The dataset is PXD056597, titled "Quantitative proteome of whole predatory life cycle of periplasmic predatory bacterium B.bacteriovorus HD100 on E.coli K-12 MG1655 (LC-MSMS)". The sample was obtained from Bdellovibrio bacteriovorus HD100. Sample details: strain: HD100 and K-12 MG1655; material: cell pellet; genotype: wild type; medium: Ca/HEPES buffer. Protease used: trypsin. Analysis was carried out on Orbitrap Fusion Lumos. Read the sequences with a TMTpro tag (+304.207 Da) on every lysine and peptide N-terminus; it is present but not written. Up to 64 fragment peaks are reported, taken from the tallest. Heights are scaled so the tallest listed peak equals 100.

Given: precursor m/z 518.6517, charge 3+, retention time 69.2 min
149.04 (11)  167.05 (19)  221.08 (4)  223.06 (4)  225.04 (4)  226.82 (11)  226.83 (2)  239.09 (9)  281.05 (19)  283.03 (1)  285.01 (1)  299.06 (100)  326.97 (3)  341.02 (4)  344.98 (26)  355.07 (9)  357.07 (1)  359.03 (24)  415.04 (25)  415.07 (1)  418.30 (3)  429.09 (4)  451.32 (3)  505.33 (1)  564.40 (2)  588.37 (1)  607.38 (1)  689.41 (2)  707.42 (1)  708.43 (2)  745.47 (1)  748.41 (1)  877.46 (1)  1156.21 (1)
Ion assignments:
y1	451.32
b2	505.33
y2	564.40
b4	748.41
b5	877.46
Proposed peptides:
#1 SLQDELLK [high]
Formula: C57[13C]14H122N12[15N]4O21; Mass error: +0.7 ppm; From protein: ABC transporter ATP-binding protein (ssuB, Q6MJM5); Organism: Bdellovibrio bacteriovorus; Neutral mass: 1552.933 Da